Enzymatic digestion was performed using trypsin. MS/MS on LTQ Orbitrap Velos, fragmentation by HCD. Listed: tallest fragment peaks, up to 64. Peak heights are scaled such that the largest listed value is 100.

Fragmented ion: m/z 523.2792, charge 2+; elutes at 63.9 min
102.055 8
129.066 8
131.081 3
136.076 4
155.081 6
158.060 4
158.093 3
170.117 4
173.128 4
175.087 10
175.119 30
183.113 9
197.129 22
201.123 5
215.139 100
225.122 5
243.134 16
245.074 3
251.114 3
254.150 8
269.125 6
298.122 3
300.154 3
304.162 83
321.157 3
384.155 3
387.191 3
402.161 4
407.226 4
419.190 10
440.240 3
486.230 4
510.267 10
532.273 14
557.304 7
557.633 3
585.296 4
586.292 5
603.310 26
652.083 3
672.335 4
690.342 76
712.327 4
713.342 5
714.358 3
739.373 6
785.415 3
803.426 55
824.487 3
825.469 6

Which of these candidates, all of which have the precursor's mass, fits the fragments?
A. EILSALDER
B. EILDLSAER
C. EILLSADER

A fits best.

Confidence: 99%
Assignments:
m/z 215.14: a2
m/z 304.16: y2
m/z 690.34: y6
m/z 803.43: y7
m/z 175.12: y1
m/z 603.31: y5
m/z 243.13: b2
m/z 532.27: y4
m/z 419.19: y3
m/z 183.11: LS-18 internal
m/z 102.06: a1
m/z 225.12: b2-18
m/z 201.12: LS internal
m/z 672.34: y6-18
m/z 585.30: y5-18
m/z 402.16: y3-17
m/z 173.13: LS-28 internal
m/z 158.09: y1-17
m/z 785.42: y7-18
m/z 300.15: ALD internal